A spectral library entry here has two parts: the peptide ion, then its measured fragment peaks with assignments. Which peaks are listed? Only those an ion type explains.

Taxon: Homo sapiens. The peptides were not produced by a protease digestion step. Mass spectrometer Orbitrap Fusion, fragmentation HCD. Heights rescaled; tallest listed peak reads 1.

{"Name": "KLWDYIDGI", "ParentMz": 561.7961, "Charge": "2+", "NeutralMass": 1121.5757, "ions": {"991.497": [0.21, "b8"], "934.476": [0.20, "b7"], "819.446": [0.20, "b6"], "706.362": [0.10, "b5"], "552.793": [0.10, "p-H2O 2+"], "543.296": [0.05, "b4"], "465.180": [0.07, "WDY internal"], "428.268": [0.10, "b3"], "304.152": [0.06, "y3"], "286.141": [0.06, "y3-H2O"], "189.124": [0.18, "y2"], "136.076": [0.27, "imm Y"], "132.103": [0.39, "y1"], "88.039": [0.04, "imm D"], "86.097": [1.00, "imm L/I"], "84.081": [0.15, "imm K-NH3"]}}
Certainty: very strong, 99%